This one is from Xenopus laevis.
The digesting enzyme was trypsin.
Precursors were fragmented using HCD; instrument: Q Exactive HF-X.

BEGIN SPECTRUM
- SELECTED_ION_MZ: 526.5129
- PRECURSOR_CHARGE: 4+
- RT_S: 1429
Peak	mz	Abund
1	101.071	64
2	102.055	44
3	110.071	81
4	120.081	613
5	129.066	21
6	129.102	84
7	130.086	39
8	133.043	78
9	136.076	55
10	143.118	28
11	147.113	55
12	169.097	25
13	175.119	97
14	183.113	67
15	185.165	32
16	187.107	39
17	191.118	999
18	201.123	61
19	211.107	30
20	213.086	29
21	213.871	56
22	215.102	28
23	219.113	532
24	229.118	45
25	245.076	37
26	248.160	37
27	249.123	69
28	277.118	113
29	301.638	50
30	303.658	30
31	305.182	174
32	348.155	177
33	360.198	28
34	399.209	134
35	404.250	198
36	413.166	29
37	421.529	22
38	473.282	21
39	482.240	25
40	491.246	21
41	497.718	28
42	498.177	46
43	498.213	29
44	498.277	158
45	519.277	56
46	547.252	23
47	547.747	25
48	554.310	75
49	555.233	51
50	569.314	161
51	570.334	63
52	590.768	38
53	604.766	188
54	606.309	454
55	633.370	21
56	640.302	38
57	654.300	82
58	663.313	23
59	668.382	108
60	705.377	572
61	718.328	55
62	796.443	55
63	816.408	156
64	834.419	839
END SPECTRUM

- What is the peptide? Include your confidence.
    VDC(+57.02)FGHHLQNVQVAVSHR [99%]

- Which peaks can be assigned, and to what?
  101.071 imm. Q | 110.071 imm. H | 120.081 imm. F | 133.043 imm. C(cam) | 175.119 y1 | 187.107 a2 | 215.102 b2 | 399.209 y3 | 498.277 y4 | 547.747 b9 2+ | 569.314 y5 | 604.766 b10 2+ | 654.300 b11 2+ | 668.382 y6 | 718.328 b12 2+ | 796.443 y7
Probable second peptide in the scan: AFEVSDVGTK, 2+, precursor 526.77. Ions: 147.113 y1 | 219.113 b2 | 248.160 y2 | 305.182 y3 | 348.155 b3 | 404.250 y4 | 519.277 y5 | 606.309 y6 | 705.377 y7 | 834.419 y8